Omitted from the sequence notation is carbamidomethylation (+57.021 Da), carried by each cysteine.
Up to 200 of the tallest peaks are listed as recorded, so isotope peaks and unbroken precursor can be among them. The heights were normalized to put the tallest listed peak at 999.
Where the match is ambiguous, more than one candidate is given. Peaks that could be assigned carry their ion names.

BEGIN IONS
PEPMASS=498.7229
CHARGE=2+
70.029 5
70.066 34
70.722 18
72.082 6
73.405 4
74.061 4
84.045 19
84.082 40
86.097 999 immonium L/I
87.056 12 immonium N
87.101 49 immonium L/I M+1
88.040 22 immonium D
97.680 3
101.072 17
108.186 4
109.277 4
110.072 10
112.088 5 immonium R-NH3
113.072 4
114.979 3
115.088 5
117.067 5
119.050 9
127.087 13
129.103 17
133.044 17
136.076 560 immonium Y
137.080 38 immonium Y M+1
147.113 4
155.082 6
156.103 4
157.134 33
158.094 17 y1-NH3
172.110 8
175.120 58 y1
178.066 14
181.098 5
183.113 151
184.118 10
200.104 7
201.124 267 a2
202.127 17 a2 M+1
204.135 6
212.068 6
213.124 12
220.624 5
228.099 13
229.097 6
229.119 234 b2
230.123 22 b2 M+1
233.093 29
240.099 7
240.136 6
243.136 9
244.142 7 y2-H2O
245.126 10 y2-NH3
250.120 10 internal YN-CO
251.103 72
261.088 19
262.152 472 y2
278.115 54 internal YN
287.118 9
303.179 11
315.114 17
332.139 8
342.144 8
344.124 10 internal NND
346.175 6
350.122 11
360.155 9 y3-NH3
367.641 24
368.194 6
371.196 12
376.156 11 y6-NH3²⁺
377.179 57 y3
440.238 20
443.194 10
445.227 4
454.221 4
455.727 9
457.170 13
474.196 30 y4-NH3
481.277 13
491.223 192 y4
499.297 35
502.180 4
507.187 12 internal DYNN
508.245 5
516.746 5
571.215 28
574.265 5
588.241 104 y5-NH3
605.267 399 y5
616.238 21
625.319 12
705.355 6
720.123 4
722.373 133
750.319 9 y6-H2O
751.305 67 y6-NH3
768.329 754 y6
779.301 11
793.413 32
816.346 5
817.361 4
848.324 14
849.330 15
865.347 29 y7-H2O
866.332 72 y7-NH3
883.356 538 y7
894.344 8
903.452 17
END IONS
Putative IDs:
1) LDYNNDSR: 99%
PTMs: none
Elemental formula: C40H61N13O17
Monoisotopic mass: 995.4308 Da
Explained intensity: 81%
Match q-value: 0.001
Neutral mass: 995.431 Da
Order taken from the database: none

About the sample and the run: This one is from Enterobacter cloacae. Conditions of this sample: strain: ATCC 23355; material: cell lysate; extract: streptavidin enrichment of click-labelled proteins. The proteins had been digested by trypsin. The instrument was Q Exactive Plus. Fragments with a clear isotope pattern were recalculated as singly charged ions.